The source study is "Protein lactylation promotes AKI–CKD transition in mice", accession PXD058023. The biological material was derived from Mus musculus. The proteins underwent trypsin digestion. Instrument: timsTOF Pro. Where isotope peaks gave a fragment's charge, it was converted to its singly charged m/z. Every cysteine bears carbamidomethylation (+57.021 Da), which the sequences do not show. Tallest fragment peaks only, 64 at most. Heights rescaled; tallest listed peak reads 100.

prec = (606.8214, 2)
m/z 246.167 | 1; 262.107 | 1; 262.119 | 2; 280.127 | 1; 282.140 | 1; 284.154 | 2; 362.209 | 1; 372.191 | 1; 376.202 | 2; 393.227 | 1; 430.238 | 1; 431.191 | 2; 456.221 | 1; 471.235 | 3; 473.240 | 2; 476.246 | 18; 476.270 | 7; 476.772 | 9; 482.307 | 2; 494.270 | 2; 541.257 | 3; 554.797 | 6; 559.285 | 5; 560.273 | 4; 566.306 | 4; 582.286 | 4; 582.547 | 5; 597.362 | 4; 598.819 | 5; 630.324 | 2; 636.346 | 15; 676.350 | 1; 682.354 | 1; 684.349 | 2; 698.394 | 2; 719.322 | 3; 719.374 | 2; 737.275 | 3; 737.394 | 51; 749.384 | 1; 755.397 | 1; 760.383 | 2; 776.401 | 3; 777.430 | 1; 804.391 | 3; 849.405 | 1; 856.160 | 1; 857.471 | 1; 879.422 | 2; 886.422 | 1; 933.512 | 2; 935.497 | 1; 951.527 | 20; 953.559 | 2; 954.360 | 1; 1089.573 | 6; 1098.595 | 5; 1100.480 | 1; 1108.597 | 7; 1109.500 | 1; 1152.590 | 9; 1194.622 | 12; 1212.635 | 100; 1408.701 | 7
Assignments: 1212.635 precursor; 737.394 y(7); 951.527 y(8); 476.246 b(3); 636.346 y(6); 476.772 y(8)^2 M+1; 476.270 y(8)^2; 559.285 b(4)-H2O; 1098.595 y(9); 560.273 b(4)-NH3; 630.324 b(5)-H2O; 719.374 b(6); 494.270 y(4); 933.512 y(8)-H2O; 376.202 y(3)-NH3; 262.119 b(2); 393.227 y(3)
Call: NFK(+86.04)TAATFAR (prob. 90%)
Modifications: hydroxyisobutyrylation on K3 | Formula: C55H85N15O16 | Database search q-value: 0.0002 | From protein: Coatomer subunit alpha (Copa, Q8CIE6) | Observed mass: 1211.628 Da